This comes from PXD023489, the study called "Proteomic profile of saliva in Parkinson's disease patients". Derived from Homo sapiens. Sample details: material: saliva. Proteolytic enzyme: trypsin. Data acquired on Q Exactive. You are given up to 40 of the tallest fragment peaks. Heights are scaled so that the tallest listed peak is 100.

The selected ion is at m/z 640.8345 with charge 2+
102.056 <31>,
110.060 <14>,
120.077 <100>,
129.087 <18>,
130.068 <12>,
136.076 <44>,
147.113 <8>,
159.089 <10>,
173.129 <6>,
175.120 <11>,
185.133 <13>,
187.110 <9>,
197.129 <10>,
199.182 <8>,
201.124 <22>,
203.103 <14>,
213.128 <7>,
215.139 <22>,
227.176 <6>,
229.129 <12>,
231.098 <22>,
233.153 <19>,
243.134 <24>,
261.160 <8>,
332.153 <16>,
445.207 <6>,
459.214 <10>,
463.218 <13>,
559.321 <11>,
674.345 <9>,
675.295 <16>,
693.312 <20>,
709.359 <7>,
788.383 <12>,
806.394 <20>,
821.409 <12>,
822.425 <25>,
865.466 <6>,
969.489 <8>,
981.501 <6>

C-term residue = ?
Residue: threonine (T).

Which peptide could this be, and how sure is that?
TELDSFLIEIT
Est. probability: 0.99

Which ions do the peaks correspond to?
233.15 → y(2)
231.10 → b(2)
459.21 → b(4)
693.31 → b(6)
806.39 → b(7)
102.06 → y(1)-H2O
215.14 → y(2)-H2O
675.30 → b(6)-H2O
788.38 → b(7)-H2O
203.10 → a(2)
463.22 → int LDSF

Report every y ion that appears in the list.
y2.

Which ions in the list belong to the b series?
b2, b4, b6 and b7.

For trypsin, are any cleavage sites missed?
No site was missed.

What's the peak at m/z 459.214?
For m/z 459.214, the assignment is b(4): the first 4 residues (TELD), charge 1+.